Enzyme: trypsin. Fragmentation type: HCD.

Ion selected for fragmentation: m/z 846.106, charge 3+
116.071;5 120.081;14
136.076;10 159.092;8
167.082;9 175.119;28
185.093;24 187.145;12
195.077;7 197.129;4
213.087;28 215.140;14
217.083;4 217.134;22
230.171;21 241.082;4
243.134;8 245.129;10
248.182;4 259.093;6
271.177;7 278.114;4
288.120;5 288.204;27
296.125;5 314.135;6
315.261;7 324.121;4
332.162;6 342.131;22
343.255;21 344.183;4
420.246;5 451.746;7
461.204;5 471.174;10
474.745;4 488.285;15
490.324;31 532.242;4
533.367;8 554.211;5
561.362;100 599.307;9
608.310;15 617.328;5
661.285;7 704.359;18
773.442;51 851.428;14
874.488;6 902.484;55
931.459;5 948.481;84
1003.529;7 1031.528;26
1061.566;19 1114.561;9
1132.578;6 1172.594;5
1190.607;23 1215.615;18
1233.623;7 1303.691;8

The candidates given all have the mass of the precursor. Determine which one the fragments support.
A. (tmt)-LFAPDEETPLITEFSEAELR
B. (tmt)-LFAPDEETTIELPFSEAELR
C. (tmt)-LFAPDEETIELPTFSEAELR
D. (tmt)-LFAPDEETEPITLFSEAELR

(B)
Matching b and y ions: 13 for A, 19 for B, 13 for C and 13 for D.

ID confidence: 99%
Fragment ions: {"b(3)": 561.36, "y(8)": 948.48, "b(6)": 902.48, "b(5)": 773.44, "b(2)": 490.32, "int(PD)": 213.09, "y(1)": 175.12, "y(2)": 288.20, "b(7)": 1031.53, "int(PD-CO)": 185.09, "y(10)": 1190.61, "int(PDE)": 342.13, "int(PF-CO)": 217.13, "b(1)": 343.26, "tag ion": 230.17, "y(9)": 1061.57, "y(6)": 704.36, "b(9)-H2O": 1215.62, "y(4)": 488.29, "y(7)": 851.43, "imm F": 120.08, "int(TI)": 215.14, "int(TI-CO)": 187.15, "int(PF)": 245.13, "int(PDEE)": 471.17, "b(8)-H2O": 1114.56, "a(3)": 533.37, "y(11)": 1303.69, "int(IE)": 243.13, "a(7)": 1003.53, "a(1)": 315.26, "int(PFSEAE)": 661.29, "b(9)": 1233.62, "y(2)-NH3": 271.18, "b(8)": 1132.58, "int(PFS)": 332.16, "int(EE)": 259.09, "a(6)": 874.49, "y(8)-NH3": 931.46, "y(10)-H2O": 1172.59, "int(PFSE)": 461.20, "y(5)": 617.33, "int(SEA)": 288.12, "int(TI-H2O)": 197.13, "int(EE-H2O)": 241.08, "int(SE)": 217.08, "int(PDE-H2O)": 324.12, "int(PFSEA)": 532.24, "int(TIE)": 344.18, "y(8)++": 474.75}